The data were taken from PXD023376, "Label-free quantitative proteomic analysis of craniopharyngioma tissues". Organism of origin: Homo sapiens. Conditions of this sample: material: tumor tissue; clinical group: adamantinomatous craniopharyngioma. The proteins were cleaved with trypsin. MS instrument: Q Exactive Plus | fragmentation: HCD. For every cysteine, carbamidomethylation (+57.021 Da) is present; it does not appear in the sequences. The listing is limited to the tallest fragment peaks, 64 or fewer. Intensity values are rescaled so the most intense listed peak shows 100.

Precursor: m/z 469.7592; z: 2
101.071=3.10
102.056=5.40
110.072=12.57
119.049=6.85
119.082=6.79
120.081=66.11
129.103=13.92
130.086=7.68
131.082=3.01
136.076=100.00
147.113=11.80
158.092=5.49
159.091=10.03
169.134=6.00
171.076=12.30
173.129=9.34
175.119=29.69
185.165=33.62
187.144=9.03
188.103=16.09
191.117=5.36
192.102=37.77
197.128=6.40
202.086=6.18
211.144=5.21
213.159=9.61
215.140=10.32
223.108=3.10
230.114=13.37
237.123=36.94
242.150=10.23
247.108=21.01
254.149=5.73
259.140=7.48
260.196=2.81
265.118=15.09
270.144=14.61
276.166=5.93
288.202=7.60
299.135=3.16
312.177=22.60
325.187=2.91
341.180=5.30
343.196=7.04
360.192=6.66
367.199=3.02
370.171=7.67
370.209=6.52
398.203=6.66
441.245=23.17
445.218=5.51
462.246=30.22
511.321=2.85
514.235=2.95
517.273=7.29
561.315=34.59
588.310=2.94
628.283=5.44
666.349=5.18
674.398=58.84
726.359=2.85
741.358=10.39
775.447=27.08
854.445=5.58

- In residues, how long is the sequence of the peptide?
  The peptide has 7 residues.

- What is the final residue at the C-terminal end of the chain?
  R, that is, arginine.

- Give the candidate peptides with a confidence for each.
  YTLVWTR [99%]

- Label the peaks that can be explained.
  y1 at 175.119, y2 at 276.166, y3 at 462.246, y4 at 561.315, y5 at 674.398, y6 at 775.447, b2 at 265.118, y1-NH3 at 158.092, y2-NH3 at 259.140, y3-NH3 at 445.218, b2-H2O at 247.108, b3-H2O at 360.192, a2 at 237.123, internal LV-CO at 185.165, internal TL-CO at 187.144, internal TL-H2O at 197.128, internal LV at 213.159, internal TL at 215.140, Y immonium at 136.076, W immonium at 159.091

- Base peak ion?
  Peak m/z 136.076 -> Y immonium: the immonium ion of tyrosine.

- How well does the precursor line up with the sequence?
  The expected m/z is 469.7584, making the error +1.8 ppm.

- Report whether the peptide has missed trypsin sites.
  Zero.

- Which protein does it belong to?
  Basement membrane-specific heparan sulfate proteoglycan core protein (HSPG2, P98160), residues 1802 to 1808.